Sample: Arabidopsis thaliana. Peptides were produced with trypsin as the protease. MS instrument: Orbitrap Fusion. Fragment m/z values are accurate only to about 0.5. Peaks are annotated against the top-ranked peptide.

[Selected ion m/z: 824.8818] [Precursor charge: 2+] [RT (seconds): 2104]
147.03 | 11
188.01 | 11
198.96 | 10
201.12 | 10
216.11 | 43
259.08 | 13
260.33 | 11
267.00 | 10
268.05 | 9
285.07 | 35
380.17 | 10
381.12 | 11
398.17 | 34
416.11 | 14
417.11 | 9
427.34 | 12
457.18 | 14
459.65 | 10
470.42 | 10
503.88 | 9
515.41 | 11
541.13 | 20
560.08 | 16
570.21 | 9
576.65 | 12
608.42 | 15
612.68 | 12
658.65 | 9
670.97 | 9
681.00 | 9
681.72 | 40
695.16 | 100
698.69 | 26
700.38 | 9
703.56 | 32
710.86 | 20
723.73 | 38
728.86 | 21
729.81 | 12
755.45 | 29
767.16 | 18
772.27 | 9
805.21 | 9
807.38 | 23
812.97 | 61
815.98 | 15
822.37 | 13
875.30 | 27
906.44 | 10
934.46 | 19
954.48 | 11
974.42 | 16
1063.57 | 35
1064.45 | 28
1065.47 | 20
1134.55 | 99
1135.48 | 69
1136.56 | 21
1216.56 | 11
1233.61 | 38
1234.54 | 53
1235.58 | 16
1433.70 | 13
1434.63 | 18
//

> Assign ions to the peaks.
y1 +K = 147.03, y8 = 934.46, y9 +E = 1063.57, y10 +A = 1134.55, y11 +V = 1233.61, y13 +SL = 1433.70, b2 +NT = 216.11, b5 +SLV = 515.41, y11-NH3 = 1216.56, b4-H2O = 398.17, precursor-H2O^2+ = 815.98, y9 13C = 1064.45, y10 13C = 1135.48

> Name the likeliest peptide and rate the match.
NTSLVAEDDEEADIK - 99%

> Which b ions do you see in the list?
b2 and b5.

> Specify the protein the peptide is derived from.
Filament-like plant protein 6 (FPP6, Q9C698), residues 906 to 920 (not unique: other genes encoding it, 4).

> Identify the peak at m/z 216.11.
The signal at m/z 216.11 corresponds to b2, namely the first 2 residues (NT), charge 1+.

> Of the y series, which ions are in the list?
y1, y8, y9, y10, y11 and y13.